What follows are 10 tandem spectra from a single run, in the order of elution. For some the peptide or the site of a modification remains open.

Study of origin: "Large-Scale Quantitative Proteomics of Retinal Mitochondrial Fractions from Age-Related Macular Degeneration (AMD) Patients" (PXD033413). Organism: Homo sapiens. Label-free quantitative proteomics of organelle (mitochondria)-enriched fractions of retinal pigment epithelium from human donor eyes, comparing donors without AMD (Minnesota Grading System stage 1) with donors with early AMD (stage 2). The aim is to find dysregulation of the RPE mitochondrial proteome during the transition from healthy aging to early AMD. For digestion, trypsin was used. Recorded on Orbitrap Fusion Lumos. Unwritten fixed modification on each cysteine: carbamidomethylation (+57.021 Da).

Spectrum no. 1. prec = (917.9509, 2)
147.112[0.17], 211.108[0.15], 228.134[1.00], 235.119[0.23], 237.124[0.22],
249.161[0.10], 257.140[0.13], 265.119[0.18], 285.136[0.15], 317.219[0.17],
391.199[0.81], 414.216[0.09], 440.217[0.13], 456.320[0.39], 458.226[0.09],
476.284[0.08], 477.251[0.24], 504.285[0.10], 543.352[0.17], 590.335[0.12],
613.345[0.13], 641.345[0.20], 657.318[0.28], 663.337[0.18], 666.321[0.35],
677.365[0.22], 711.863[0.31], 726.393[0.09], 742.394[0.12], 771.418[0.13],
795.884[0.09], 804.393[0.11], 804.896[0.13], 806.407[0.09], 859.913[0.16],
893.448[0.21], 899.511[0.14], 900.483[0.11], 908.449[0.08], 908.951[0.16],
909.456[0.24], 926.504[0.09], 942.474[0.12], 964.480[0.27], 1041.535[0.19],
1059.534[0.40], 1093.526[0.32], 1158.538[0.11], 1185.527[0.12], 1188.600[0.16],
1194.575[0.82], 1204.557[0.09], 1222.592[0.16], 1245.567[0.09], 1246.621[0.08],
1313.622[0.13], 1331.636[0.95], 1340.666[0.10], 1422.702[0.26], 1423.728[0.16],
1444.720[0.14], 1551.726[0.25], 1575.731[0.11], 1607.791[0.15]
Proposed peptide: VQYIHTEASESLCGLK (confidence 99%)
Intensity explained: 64%
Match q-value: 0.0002
Residues whose order the peaks leave open: V1-Q2
Identified fragments:
147.112 y1
317.219 y3
477.251 y4
590.335 y5
677.365 y6
806.407 y7
893.448 y8
964.480 y9
1093.526 y10
1194.575 y11
1331.636 y12
666.321 y12++
1444.720 y13
1607.791 y14
804.393 y14++
228.134 b2
391.199 b3
504.285 b4
641.345 b5
742.394 b6
942.474 b8
1158.538 b10
1245.567 b11
1575.731 b14
1313.622 y12-H2O
657.318 y12-H2O++
795.884 y14-NH3++
859.913 y15-NH3++
211.108 b2-NH3
1340.666 b12-H2O
613.345 a5
908.951 parent-H2O++
909.456 parent-NH3++
414.216 int. YIH
804.896 y14++ 13C

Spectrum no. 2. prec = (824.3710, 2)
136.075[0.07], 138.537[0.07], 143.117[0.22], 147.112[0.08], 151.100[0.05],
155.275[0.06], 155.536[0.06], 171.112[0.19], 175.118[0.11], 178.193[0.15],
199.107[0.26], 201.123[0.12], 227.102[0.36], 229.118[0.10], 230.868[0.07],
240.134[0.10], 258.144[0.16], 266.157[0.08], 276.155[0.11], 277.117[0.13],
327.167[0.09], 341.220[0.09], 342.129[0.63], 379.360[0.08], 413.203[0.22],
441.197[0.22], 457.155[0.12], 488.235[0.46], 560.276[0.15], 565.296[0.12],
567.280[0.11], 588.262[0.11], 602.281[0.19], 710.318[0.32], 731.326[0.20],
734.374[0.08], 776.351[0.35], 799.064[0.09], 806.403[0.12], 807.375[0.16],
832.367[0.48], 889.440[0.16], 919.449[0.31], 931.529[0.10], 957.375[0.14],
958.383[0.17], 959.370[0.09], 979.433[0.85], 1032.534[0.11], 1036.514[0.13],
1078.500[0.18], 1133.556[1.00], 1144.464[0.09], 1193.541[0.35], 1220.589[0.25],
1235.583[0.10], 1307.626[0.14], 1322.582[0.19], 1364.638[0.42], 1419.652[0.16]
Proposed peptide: LDPEDVFTENPDEK (confidence 99%)
Intensity explained: 42%
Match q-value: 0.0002
Residues whose order the peaks leave open: L1-D2, P11-D12
Identified fragments:
147.112 y1
276.155 y2
488.235 y4
602.281 y5
731.326 y6
832.367 y7
979.433 y8
1078.500 y9
1193.541 y10
1322.582 y11
1419.652 y12
710.318 y12++
229.118 b2
258.144 y2-H2O
588.262 y10-H2O++
201.123 a2
342.129 int. DPE
441.197 int. PEDV
457.155 int. DPED

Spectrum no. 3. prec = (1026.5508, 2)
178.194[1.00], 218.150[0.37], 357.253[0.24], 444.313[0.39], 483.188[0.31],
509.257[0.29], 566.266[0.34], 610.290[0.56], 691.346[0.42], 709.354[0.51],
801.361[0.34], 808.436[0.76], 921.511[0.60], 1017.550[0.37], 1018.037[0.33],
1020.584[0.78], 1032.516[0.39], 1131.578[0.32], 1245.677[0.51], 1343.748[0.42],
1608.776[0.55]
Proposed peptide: AAATGHTVVLVDQTEDILAK (confidence 90%)
Intensity explained: 74%
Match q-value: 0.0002
Residues whose order the peaks leave open: A1-T7, D12-D16, A19-K20
Identified fragments:
218.150 y2
444.313 y4
1032.516 y9
1131.578 y10
1343.748 y12
610.290 b7
709.354 b8
808.436 b9
921.511 b10
1020.584 b11
1608.776 b16
691.346 b8-H2O
1245.677 b13-H2O
1017.550 parent-H2O++
1018.037 parent-NH3++

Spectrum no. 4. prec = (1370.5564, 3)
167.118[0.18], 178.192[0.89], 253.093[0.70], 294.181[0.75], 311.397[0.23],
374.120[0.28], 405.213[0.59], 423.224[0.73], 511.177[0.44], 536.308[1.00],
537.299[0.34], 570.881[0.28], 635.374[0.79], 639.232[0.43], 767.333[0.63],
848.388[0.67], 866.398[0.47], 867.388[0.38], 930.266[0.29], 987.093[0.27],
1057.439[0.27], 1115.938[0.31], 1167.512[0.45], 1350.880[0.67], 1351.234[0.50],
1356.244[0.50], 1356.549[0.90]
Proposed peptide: HDEEQKVWDEEIDDDDDDN(deam)CNNDEDEVRVIEFK (confidence 30%); alternatively HDEEQKVWDEEIDDDDDDNCNN(deam)DEDEVRVIEFK (confidence 25%); alternatively HDEEQKVWDEEIDDDDDDNCN(deam)NDEDEVRVIEFK (confidence 25%); alternatively HDEEQKVWDEEIDDDDDDNCNNDEDEVRVIEFK with an M+1 precursor (confidence 5%)
A deamidated peptide is hard to tell from a heavier isotope of the unmodified one.
Identified fragments (best match):
294.181 y2
423.224 y3
536.308 y4
635.374 y5
253.093 b2
511.177 b4
639.232 b5
767.333 b6
866.398 b7
1167.512 b9
405.213 y3-H2O
848.388 b7-H2O
374.120 int. DEE

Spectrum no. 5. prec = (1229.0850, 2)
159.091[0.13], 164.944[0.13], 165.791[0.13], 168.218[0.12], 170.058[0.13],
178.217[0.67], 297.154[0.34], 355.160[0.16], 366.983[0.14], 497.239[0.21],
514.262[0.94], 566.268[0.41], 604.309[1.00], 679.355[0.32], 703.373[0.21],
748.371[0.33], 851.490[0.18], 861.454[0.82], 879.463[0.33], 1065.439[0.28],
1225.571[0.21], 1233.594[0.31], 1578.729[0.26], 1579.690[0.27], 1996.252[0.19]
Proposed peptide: NHNSLLSLPQEPYSFSEPAQQA (confidence 60%)
Identified fragments:
514.262 y5
1578.729 y14
566.268 b5
679.355 b6
879.463 b8
497.239 y5-NH3
748.371 b7-H2O
861.454 b8-H2O
297.154 int. PAQ
355.160 int. PQE

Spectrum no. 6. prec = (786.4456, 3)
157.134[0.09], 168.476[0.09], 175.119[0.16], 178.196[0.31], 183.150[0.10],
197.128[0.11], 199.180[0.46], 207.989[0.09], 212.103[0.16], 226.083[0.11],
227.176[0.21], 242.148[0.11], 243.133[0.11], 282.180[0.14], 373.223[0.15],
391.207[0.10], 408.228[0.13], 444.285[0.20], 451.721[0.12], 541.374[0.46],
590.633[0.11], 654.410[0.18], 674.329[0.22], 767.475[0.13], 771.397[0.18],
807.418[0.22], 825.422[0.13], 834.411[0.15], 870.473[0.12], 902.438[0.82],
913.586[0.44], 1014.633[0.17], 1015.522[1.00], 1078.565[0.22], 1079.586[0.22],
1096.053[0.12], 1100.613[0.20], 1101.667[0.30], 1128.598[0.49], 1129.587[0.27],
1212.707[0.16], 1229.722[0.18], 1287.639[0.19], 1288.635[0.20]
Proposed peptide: FSRPADLDLIQSTPFKPLALK (confidence 99%)
Intensity explained: 60%
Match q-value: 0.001
Residues whose order the peaks leave open: F1-R3, P4-D6, L7-D8, F15-K16, P17-K21
Identified fragments:
541.374 y5
913.586 y8
1014.633 y9
1101.667 y10
1229.722 y11
391.207 b3
674.329 b6
902.438 b8
451.721 b8++
1015.522 b9
1128.598 b10
771.397 b14++
1212.707 y11-NH3
1100.613 a10
199.180 int. LI-CO
227.176 int. LI
242.148 int. IQ
282.180 int. PLA
373.223 int. PFK

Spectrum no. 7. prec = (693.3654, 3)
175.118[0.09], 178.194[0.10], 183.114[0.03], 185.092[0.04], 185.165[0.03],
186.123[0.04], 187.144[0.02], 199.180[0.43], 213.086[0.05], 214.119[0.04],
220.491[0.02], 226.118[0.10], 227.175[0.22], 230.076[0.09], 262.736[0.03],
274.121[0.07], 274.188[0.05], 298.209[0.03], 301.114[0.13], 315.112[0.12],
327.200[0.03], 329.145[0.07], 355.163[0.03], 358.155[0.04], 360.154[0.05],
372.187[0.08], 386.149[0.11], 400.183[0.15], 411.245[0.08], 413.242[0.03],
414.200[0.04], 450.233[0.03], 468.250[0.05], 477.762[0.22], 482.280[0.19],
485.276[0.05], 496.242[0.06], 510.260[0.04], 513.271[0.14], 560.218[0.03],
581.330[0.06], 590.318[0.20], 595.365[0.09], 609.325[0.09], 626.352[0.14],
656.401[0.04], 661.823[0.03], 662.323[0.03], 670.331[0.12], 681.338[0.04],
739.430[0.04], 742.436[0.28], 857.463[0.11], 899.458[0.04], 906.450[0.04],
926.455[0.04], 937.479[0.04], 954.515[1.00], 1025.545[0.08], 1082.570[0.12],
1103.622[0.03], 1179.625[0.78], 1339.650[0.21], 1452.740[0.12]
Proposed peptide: LLADNVICPGAPDFLAHVR (confidence 99%)
Intensity explained: 89%
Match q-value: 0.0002
Residues whose order the peaks leave open: N5-V6
Identified fragments:
175.118 y1
274.188 y2
411.245 y3
482.280 y4
595.365 y5
742.436 y6
857.463 y7
954.515 y8
477.762 y8++
1025.545 y9
513.271 y9++
1082.570 y10
1179.625 y11
590.318 y11++
1339.650 y12
670.331 y12++
1452.740 y13
926.455 y17++
227.175 b2
298.209 b3
413.242 b4
626.352 b6
739.430 b7
899.458 b8
937.479 y8-NH3
661.823 y12-NH3++
510.260 b5-NH3
609.325 b6-NH3
199.180 a2
185.092 int. PD-CO
186.123 int. NV-CO
213.086 int. PD
214.119 int. NV
226.118 int. PGA
230.076 int. DN
274.121 int. IC
301.114 int. ADN
315.112 int. CPG
327.200 int. NVI
329.145 int. DNV
360.154 int. PDF
386.149 int. CPGA
400.183 int. ADNV
414.200 int. LADN
681.338 int. PDFLAH
662.323 y12-NH3++ 13C

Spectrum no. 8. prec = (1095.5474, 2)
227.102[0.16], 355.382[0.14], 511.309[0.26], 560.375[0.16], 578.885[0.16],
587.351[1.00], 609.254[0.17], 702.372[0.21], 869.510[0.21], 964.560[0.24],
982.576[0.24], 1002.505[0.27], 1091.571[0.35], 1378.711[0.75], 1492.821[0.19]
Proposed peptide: SVPEGNDISSIFELDPTTLR (confidence 90%)
Intensity explained: 61%
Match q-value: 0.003
Residues whose order the peaks leave open: S1-V2, P3-I8, S9-I11, F12-L14, P16-R20
Identified fragments:
587.351 y5
702.372 y6
1091.571 y9
1378.711 y12
1002.505 y18++
227.102 int. PE

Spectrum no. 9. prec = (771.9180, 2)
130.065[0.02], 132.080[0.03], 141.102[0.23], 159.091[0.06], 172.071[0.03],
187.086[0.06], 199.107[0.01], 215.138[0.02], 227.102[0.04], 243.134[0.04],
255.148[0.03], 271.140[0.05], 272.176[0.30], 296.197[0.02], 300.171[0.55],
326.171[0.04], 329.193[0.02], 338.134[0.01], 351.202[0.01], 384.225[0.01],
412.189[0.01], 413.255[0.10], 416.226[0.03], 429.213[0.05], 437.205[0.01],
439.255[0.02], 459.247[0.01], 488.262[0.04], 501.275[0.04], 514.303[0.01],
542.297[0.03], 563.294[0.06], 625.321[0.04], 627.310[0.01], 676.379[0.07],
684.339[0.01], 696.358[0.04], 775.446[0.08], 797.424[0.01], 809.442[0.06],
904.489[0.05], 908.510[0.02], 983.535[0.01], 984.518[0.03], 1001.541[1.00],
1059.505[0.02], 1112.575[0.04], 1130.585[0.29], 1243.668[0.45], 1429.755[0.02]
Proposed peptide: IWLEPEVLFSGPR (confidence 99%)
Intensity explained: 82%
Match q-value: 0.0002
Residues whose order the peaks leave open: P12-R13
Identified fragments:
272.176 y2
329.193 y3
416.226 y4
563.294 y5
676.379 y6
775.446 y7
904.489 y8
1001.541 y9
501.275 y9++
1130.585 y10
1243.668 y11
1429.755 y12
300.171 b2
413.255 b3
542.297 b4
255.148 y2-NH3
983.535 y9-H2O
984.518 y9-NH3
1112.575 y10-H2O
514.303 a4
199.107 int. EP-CO
215.138 int. LE-CO
227.102 int. EP
243.134 int. LE
326.171 int. PEV
429.213 int. WLE
439.255 int. PEVL
159.091 Imm-W

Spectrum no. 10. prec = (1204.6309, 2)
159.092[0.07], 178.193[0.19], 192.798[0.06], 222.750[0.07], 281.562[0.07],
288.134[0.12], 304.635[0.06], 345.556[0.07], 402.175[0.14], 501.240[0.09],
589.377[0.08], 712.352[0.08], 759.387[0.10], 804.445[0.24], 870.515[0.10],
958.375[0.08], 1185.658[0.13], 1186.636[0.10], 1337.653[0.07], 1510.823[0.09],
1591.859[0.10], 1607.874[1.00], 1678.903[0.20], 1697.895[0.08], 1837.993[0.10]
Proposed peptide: TWNVASAAPPLDLSDLLQLNNR (confidence 90%)
Intensity explained: 63%
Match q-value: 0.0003
Residues whose order the peaks leave open: T1-W2, A5-A7, P10-D12, L13-D15, L16-R22
Identified fragments:
870.515 y7
1185.658 y10
1510.823 y13
1607.874 y14
804.445 y14++
1678.903 y15
288.134 b2
402.175 b3
501.240 b4
159.092 Imm-W